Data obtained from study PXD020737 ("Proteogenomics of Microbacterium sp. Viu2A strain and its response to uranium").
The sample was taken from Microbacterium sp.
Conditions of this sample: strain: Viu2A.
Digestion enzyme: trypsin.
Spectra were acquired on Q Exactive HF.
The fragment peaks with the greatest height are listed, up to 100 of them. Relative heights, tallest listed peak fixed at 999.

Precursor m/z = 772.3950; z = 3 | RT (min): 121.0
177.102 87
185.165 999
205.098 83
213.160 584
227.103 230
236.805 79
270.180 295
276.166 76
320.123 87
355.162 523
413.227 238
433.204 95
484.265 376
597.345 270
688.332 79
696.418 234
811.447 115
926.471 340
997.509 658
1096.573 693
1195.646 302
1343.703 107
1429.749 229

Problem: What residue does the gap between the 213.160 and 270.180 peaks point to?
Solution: Observed difference: 57.020. Matching residue: glycine (G). Residue mass: 57.021.

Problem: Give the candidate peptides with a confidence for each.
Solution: VLGFDPEQSFVVADDVIAHTR 99%

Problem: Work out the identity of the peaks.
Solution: a2 = 185.165 | y10 = 1096.573 | y9 = 997.509 | b2 = 213.160 | int(PEQ) = 355.162 | y4 = 484.265 | y8 = 926.471 | y11 = 1195.646 | b3 = 270.180 | y5 = 597.345 | y3 = 413.227 | y6 = 696.418 | int(PE) = 227.103 | y13 = 1429.749 | y7 = 811.447 | int(GF-CO) = 177.102 | int(GFD) = 320.123 | int(GF) = 205.098 | int(PEQSFV) = 688.332 | y2 = 276.166